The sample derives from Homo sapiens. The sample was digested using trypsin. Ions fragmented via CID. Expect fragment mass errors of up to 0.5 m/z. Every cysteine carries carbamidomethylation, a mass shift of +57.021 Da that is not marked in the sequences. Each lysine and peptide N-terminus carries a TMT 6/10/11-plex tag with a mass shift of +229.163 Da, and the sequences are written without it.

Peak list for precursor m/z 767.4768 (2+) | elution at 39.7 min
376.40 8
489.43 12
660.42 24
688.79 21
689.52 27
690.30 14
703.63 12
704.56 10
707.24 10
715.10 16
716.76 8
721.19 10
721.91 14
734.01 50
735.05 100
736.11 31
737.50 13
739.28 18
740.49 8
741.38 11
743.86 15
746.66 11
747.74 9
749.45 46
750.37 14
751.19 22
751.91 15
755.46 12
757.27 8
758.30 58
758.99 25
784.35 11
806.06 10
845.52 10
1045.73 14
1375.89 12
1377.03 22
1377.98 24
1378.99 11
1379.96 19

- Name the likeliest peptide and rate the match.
  EKEAELK, good

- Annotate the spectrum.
  * 376.40 = y_1 +K
* 489.43 = y_2 +L
* 689.52 = y_4 +AE
* 845.52 = b_3 +EKE
* 1045.73 = b_5 +AE
* 758.30 = precursor-H2O²⁺

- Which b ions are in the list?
  b3 and b5.

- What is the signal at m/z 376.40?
  The signal at m/z 376.40 is annotated y_1: the last residue (K), charge 1+.

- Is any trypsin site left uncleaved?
  Missed cleavages: 1; C-terminal to K2.

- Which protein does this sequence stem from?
  Septin-6 (SEPTIN6, Q14141), residues 352 to 358 (other genes whose proteins hold it: 1).